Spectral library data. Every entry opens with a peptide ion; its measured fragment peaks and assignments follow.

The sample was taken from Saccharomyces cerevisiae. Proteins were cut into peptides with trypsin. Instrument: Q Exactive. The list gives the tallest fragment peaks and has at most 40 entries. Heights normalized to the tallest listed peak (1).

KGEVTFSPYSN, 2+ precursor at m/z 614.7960
* 103.122=0.070
* 129.102=1.000
* 133.060=0.510 [y1]
* 136.076=0.058 [imm Y]
* 147.109=0.083
* 156.146=0.267
* 171.112=0.074
* 174.159=0.350
* 203.066=0.212 [y2-NH3]
* 214.132=0.066
* 220.093=0.428 [y2]
* 233.128=0.074 [internal-PY-CO]
* 242.175=0.127
* 261.124=0.079 [internal-PY]
* 300.168=0.148
* 327.212=0.213
* 348.156=0.097 [internal-SPY]
* 366.190=0.056 [b7-H2O^2]
* 414.236=0.084 [b4]
* 462.196=0.076 [y4-H2O]
* 480.209=0.165 [y4]
* 515.279=0.055 [b5]
* 574.274=0.258
* 578.301=0.080
* 579.304=0.196
* 597.302=0.213
* 605.821=0.116
* 662.350=0.129 [b6]
* 731.372=0.305 [b7-H2O]
* 749.383=0.509 [b7]
* 821.437=0.071
* 981.501=0.105 [a9]
* 991.489=0.088 [b9-H2O]
* 1009.499=0.425 [b9]
* 1028.555=0.091
* 1055.499=0.083
* 1073.489=0.061
* 1078.521=0.072 [b10-H2O]
* 1096.528=0.163 [b10]
* 1100.546=0.082
Confidence: 99%